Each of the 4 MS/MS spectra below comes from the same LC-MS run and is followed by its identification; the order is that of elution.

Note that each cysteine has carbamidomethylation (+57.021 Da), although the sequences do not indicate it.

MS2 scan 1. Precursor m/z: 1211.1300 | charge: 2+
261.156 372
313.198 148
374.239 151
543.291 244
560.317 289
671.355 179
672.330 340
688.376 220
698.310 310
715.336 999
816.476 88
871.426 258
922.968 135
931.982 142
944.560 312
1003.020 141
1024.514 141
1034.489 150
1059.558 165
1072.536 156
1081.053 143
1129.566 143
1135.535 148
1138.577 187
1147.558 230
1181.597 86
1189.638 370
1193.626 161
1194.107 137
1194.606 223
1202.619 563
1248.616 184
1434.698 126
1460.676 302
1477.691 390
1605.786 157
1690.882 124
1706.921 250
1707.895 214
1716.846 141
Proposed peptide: (+43.01)-LRTEGDGVYTLNDKKQWINK [high, 99%]
Cleavages seen: 13 of 19
Neutral mass: 2420.245 Da
Peak annotations: 261.156 -> y2, 313.198 -> b2, 374.239 -> y3, 543.291 -> b4, 560.317 -> y4, 671.355 -> y5-NH3, 688.376 -> y5, 698.310 -> b6-NH3, 715.336 -> b6, 816.476 -> y6, 871.426 -> b8, 944.560 -> y7, 1024.514 -> b17++, 1034.489 -> b9, 1072.536 -> b18-NH3++, 1081.053 -> b18++, 1129.566 -> b19-NH3++, 1135.535 -> b10, 1202.619 -> parent-NH3++, 1248.616 -> b11, 1460.676 -> b13-NH3, 1477.691 -> b13, 1605.786 -> b14, 1706.921 -> y14, 1716.846 -> b15-NH3

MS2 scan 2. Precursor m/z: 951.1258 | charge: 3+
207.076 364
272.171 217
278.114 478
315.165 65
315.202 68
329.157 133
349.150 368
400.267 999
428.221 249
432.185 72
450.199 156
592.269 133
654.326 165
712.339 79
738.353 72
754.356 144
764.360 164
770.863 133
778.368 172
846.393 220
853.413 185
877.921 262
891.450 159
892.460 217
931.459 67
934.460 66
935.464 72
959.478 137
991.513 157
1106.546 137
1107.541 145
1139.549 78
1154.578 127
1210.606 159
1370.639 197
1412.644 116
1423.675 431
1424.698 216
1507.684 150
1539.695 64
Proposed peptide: (+43.01)-ERVPEAQTGQASDYGLFLSDEDPRK [fairly high, 90%]
Cleavages seen: 10 of 24
Neutral mass: 2850.356 Da
Peak annotations: 329.157 -> b2, 400.267 -> y3, 428.221 -> b3, 654.326 -> b5, 846.393 -> y7, 853.413 -> b7, 959.478 -> y8, 1106.546 -> y9, 1107.541 -> y9 M+1, 1139.549 -> b10, 1412.644 -> b13

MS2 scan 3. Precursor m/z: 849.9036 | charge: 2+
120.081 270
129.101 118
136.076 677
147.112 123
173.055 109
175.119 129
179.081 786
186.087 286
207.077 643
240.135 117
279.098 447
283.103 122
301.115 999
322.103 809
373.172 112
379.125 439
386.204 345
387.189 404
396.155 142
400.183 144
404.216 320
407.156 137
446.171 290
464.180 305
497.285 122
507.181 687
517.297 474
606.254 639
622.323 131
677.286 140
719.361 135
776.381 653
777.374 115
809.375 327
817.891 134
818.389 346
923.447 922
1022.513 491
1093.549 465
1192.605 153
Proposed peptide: (+43.01)-YDGQVAVFGSDLQEK [high, 99%]
Cleavages seen: 12 of 14
Neutral mass: 1697.793 Da
Peak annotations: 120.081 -> immonium F, 129.101 -> y1-H2O, 136.076 -> immonium Y, 147.112 -> y1, 173.055 -> DG internal, 179.081 -> a1, 186.087 -> GQ internal, 207.077 -> b1, 301.115 -> DGQ internal, 322.103 -> b2, 373.172 -> GSDL internal, 379.125 -> b3, 386.204 -> y3-H2O, 387.189 -> y3-NH3, 400.183 -> DGQV internal, 404.216 -> y3, 407.156 -> FGSD internal, 507.181 -> b4, 517.297 -> y4, 606.254 -> b5, 677.286 -> b6, 719.361 -> y6, 776.381 -> y7, 923.447 -> y8, 1022.513 -> y9, 1093.549 -> y10, 1192.605 -> y11

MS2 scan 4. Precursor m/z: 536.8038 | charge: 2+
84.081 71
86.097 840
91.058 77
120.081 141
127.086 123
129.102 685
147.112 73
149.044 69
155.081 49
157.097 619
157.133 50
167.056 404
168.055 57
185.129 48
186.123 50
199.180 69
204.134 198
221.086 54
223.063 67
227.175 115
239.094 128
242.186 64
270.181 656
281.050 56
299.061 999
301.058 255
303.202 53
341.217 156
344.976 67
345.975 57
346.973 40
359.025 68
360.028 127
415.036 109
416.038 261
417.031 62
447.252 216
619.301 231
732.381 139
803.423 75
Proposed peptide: (+43.01)-LLALGDSGVGK [high, 99%]
Cleavages seen: 8 of 10
Neutral mass: 1071.593 Da
Peak annotations: 84.081 -> immonium K-NH3, 86.097 -> immonium L/I, 129.102 -> a1, 147.112 -> y1, 157.097 -> b1, 157.133 -> LA-CO internal, 185.129 -> LA internal, 186.123 -> y2-H2O, 204.134 -> y2, 242.186 -> a2, 270.181 -> b2, 303.202 -> y3, 341.217 -> b3, 447.252 -> y5, 619.301 -> y7, 732.381 -> y8, 803.423 -> y9

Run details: Sampled organism(s): Homo sapiens. The sample: material: lung tissue; clinical group: lung squamous cell carcinoma tumor; method: label-free LC-MS/MS, Q Exactive, basic reversed-phase fractionation; fraction: bRPLC fraction 09. The proteins were cleaved with trypsin. Spectra were acquired by HCD fragmentation.